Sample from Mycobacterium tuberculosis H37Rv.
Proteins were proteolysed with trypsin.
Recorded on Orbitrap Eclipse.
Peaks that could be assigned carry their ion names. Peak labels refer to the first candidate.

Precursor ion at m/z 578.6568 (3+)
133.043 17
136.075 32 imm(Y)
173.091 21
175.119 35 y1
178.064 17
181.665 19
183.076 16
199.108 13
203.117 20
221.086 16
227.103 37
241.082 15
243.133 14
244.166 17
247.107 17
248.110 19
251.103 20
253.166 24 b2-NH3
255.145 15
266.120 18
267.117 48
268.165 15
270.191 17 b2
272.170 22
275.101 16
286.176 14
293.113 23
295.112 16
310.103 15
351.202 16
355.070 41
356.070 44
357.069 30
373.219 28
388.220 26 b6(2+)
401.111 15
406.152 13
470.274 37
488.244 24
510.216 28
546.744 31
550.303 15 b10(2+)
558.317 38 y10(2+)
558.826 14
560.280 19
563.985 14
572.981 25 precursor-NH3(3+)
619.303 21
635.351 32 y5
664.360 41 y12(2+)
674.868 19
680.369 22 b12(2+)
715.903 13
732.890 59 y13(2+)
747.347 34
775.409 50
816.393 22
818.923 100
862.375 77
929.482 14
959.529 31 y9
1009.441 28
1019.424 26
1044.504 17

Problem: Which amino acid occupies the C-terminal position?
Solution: Arginine [R].

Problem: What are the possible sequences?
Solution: {"LRHPDRPAGVPYVTR": "very high, 99%"}
Likely co-fragmented peptide: M[+15.9949]FDQMDTPR (2+, m/z 578.74): y2 272.170, b2 295.112, y3 373.219, y4 488.244, y6 747.347, y7 862.375, y8 1009.441